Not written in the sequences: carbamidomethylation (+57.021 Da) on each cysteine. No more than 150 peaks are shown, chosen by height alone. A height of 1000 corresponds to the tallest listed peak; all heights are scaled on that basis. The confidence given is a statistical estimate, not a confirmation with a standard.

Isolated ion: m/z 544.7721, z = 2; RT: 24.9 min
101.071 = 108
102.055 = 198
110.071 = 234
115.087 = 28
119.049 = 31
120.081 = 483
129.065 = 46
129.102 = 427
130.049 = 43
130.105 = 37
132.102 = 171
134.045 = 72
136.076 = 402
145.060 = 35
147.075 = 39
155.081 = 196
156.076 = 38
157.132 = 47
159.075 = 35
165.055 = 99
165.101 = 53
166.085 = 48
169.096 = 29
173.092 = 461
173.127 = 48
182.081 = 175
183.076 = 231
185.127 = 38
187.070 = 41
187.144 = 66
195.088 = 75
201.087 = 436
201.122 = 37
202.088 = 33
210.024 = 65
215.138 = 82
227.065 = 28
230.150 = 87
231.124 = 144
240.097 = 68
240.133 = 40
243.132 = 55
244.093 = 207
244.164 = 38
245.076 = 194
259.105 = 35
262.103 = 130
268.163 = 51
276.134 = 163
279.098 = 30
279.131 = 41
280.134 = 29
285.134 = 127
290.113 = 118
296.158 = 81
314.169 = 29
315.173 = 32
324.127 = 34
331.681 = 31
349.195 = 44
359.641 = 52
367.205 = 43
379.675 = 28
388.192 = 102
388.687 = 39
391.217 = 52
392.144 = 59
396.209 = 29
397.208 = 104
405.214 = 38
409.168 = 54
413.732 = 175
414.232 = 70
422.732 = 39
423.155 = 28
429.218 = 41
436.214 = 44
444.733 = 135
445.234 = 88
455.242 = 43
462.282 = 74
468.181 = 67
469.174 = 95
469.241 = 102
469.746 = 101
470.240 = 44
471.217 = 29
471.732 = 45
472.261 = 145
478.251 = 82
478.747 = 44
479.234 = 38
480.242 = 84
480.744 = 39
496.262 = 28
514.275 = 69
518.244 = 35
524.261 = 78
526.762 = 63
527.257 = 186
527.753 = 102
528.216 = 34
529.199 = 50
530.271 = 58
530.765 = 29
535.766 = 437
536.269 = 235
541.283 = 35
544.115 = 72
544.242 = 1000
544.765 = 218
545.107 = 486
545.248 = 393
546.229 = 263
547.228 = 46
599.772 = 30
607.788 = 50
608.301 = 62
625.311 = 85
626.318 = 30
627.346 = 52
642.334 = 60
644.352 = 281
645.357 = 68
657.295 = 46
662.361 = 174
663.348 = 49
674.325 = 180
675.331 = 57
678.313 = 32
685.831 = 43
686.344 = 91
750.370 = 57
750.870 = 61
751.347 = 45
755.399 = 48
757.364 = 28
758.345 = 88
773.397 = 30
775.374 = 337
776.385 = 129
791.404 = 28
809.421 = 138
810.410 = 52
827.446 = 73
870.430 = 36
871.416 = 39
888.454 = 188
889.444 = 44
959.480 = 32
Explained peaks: imm. Q at 101.07; a1 at 102.06; imm. H at 110.07; imm. F at 120.08; y1 at 134.05; internal-AL-CO at 157.13; a2 at 173.09; b2-H2O at 183.08; internal-AL at 185.13; internal-LT-CO at 187.14; b2 at 201.09; b2 13C at 202.09; internal-LT at 215.14; internal-TK at 230.15; y2-H2O at 244.09; y2-NH3 at 245.08; y2 at 262.10; internal-FQ at 276.13; internal-HF at 285.13; b3-H2O at 296.16; b3 at 314.17; b6-H2O(2+) at 331.68; y6-NH3(2+) at 379.68; y6(2+) at 388.19; y3-NH3 at 392.14; b4-H2O at 397.21; b7-H2O(2+) at 405.21; y3 at 409.17; y7-NH3(2+) at 436.21; y7(2+) at 444.73; y7(2+) 13C at 445.23; b8-H2O(2+) at 469.24; b8-H2O(2+) 13C at 469.75; y8-NH3(2+) at 471.73; b8(2+) at 478.25; internal-TKHF at 514.28; y4-H2O at 528.22; y4-NH3 at 529.20; parent-H2O(2+) at 535.77; parent-H2O(2+) 13C at 536.27; y5-NH3 at 657.30; b6-H2O at 662.36; b6-NH3 at 663.35; y5 at 674.33; y5 13C at 675.33; y6-H2O at 757.36; y6-NH3 at 758.35; y6 at 775.37; b7-H2O at 809.42; b7-NH3 at 810.41; b7 at 827.45; y7-NH3 at 871.42; y7 at 888.45; y8 at 959.48
Top candidate: EALTKHFQD, almost certain
Modifications: none
Elemental formula: C48H73N13O16
Calculated monoisotopic mass: 1087.5298 Da
Error: -0.2 ppm
Source protein: X-ray repair cross-complementing protein 6 (XRCC6, P12956)
Residues: 601-609

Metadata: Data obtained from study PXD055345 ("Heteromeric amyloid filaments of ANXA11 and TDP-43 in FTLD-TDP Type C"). The sample under study is from Homo sapiens. Sample conditions: material: prefrontal cortex, sarkosyl-insoluble filament extract; clinical group: FTLD-TDP type C; extract: sarkosyl-insoluble, chymotrypsin digest; fraction: 1. Enzymatic digestion was performed using chymotrypsin. Note that the data were acquired on Q Exactive Plus with HCD fragmentation.